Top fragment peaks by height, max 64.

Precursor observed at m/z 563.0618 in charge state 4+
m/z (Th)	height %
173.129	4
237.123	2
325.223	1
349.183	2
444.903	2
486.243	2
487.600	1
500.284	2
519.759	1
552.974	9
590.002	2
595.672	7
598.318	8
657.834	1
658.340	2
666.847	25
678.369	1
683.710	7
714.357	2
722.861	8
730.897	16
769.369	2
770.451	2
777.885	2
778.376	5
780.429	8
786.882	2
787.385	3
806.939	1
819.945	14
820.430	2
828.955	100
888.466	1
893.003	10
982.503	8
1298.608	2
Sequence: SITYKPVKHGRPGIGATHSSR
Match confidence: secure
Formula: C98H161N33O28
Error: -0.3 ppm
Bond coverage: 10 of 20
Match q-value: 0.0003
From protein: Small ribosomal subunit protein uS19 (Rps15, P62843)
Location: 120-140
Neutral mass: 2248.218 Da
Cleavage: one end was not made by the enzyme
Residues the ladder does not order: S1-I2, T3-Y4, G10-R11, P12-T17, S19-R21
Fragment ions:
| m/z | ion |
|---|---|
| 349.183 | y3 |
| 486.243 | y4 |
| 982.503 | y10 |
| 598.318 | y12²⁺ |
| 666.847 | y13²⁺ |
| 444.903 | y13³⁺ |
| 730.897 | y14²⁺ |
| 487.600 | y14³⁺ |
| 780.429 | y15²⁺ |
| 828.955 | y16²⁺ |
| 552.974 | y16³⁺ |
| 893.003 | y17²⁺ |
| 595.672 | y17³⁺ |
| 683.710 | y19³⁺ |
| 658.340 | y13-NH3²⁺ |
| 819.945 | y16-H2O²⁺ |
| 173.129 | a2 |
| 325.223 | KPV internal |

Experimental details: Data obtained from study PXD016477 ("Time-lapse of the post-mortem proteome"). Sample from Mus musculus. Sample conditions: strain: CBB6F1; material: mandible (dentary); genotype: wild type; treatment: post-mortem at 21 °C; time: 24 h post-mortem. Protease used: trypsin. Spectrometer: Q Exactive.